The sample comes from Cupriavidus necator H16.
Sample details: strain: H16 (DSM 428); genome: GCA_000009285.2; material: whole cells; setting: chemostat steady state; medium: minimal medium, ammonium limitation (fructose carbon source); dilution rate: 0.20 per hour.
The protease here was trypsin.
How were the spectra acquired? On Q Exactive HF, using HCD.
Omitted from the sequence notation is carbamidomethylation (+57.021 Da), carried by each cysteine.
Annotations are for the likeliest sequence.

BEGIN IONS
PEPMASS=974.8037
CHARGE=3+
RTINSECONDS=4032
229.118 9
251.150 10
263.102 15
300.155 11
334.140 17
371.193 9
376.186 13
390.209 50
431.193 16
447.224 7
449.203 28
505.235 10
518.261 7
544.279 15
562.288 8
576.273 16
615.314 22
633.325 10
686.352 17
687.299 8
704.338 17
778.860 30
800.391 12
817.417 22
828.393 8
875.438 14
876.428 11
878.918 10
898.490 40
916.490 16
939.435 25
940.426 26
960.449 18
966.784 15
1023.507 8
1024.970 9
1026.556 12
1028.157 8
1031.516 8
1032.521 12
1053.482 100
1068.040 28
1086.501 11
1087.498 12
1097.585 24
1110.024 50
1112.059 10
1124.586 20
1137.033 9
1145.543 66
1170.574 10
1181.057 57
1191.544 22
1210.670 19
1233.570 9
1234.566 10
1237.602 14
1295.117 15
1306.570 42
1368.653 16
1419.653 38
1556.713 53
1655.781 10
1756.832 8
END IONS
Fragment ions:
390.209	y4
505.235	y5 +D
576.273	y6 +A
704.338	y7 +Q
817.417	y8 +L
916.490	y9 +V
1031.516	y10 +D
1191.544	y11 +C
1306.570	y12 +D
1419.653	y13 +L
1556.713	y14 +H
778.860	y14 2+
1655.781	y15 +V
828.393	y15 2+
1756.832	y16 +T
878.918	y16 2+
960.449	y17 2+ +Y
1024.970	y18 2+ +E
1145.543	y21 2+ +ALG
1181.057	y22 2+ +A
1237.602	y23 2+ +L
1295.117	y24 2+ +D
1368.653	y25 2+ +F
449.203	b4
562.288	b5 +L
633.325	b6 +A
687.299	y7-NH3
800.391	y8-NH3
1137.033	y21-NH3 2+
431.193	b4-H2O
544.279	b5-H2O
615.314	b6-H2O
686.352	b7-H2O
229.118	DL internal
251.150	HL internal
263.102	FD internal
300.155	DLA internal
371.193	DLAA internal
376.186	FDL internal
447.224	FDLA internal
Ranked matches:
1. SVFDLAALGEYTVHLDCDVLQADGGTR (0.99)
Molecular formula: C126H196N34O44S
Theoretical neutral mass: 2921.3865 Da
Precursor mass error: +0.9 ppm
Bonds covered: 20 of 26
Taxon: Cupriavidus necator
Observed mass: 2921.389 Da